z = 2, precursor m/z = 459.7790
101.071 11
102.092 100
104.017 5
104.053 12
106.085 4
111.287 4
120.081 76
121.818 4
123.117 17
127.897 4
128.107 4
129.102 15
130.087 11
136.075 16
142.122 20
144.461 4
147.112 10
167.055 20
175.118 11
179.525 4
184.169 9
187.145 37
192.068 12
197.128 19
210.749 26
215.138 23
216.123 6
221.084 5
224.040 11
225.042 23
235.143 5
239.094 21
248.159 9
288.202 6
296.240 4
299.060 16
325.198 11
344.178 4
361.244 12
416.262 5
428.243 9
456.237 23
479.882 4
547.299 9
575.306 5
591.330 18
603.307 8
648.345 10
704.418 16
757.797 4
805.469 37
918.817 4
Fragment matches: y1-H2O = 129.102, y1-NH3 = 130.087, y1 = 147.112, a2 = 187.145, b2-H2O = 197.128, b2 = 215.138, y2 = 248.159, internal-LTE = 344.178, y3 = 361.244, y5 = 591.330, y6 = 704.418, y7 = 805.469
Suggested sequence: ITLTELTK
Estimated probability: 99%
Modifications: none
Calculated mass: 917.5433 Da
Error: +0.1 ppm
Intensity explained: 28%
Cleavages seen: 6 of 7
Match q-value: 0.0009
Organism: Bacillus subtilis
Precursor neutral mass: 917.543 Da
Stretches of unproven order: T4-E5

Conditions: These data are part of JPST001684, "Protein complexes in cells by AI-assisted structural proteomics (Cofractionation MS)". The sample was sourced from Bacillus subtilis subsp. subtilis str. 168. The sample: strain: 168. Proteins were subjected to digestion with trypsin. The experiment used Q Exactive as its mass spectrometer.